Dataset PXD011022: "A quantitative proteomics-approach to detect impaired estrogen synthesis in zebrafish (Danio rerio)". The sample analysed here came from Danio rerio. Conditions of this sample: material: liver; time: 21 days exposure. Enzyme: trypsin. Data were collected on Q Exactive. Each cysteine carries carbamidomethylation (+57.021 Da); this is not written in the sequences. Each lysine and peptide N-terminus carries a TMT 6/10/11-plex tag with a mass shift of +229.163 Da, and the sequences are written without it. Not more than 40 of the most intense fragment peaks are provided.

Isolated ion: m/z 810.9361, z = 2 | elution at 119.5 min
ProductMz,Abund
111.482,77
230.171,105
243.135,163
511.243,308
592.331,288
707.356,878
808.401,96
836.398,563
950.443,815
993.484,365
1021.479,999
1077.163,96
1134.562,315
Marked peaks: 592.331: b4 | 707.356: b5 | 836.398: b6 | 950.443: b7 | 1021.479: b8 | 1134.562: b9 | 808.401: a6 | 993.484: a8 | 243.135: int IE | 230.171: cleaved tag
Potential peptides: {"GFGTDENAIIELL": 0.98}
Chemical formula: C70[13C]4H118N15[15N]O24
Theoretical neutral mass: 1619.8609 Da
Share of listed intensity explained: 91%
Bonds covered: 6 of 12
Source protein: Annexin (anxa11b, A0A8M1PC84)
Position in protein: 195-207
Species: Danio rerio
Measured neutral mass: 1619.858 Da
Cleavage: one end was not made by the enzyme
Order not shown by the fragments: G1-T4, I10-L13